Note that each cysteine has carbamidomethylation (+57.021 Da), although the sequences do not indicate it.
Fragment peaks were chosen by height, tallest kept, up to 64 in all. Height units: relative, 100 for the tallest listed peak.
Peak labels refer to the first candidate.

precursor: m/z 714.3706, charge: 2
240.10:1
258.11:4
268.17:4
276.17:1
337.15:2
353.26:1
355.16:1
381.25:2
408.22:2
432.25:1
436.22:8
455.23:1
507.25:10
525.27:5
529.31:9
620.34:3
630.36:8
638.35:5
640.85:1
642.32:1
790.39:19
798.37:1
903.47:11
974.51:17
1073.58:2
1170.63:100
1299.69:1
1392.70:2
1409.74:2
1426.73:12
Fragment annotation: y2+ at 276.17; y4+ at 432.25; y5+ at 529.31; y6+ at 630.36; y7+ at 790.39; y8+ at 903.47; y9+ at 974.51; y10+ at 1073.58; y11+ at 1170.63; b2+ at 258.11; b3+ at 355.16; b5+ at 525.27; b6+ at 638.35; b7+ at 798.37; y12-H2O++ at 640.85; b2-H2O+ at 240.10; b3-H2O+ at 337.15; b4-H2O+ at 436.22; b5-H2O+ at 507.25; b6-H2O+ at 620.34; internal PVA at 268.17; internal PVAL at 381.25
ID: Q[Deamidated]QPVALCTPGVTR
Confidence: more likely than not, 75%
Next best: QQ[Deamidated]PVALCTPGVTR (less likely, 25%)
The fragments leave the site open.
Organism: Caulobacter vibrioides; Observed mass: 1426.727 Da

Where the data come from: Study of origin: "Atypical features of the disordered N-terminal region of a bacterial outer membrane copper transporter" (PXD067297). Sample origin: Caulobacter vibrioides NA1000. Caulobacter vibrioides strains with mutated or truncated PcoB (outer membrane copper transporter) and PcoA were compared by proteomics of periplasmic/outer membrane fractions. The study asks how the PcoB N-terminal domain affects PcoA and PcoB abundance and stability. Sample details: strain: NA1000; medium: PYE. The sample was digested using trypsin. Tandem mass spectra were obtained on timsTOF Pro.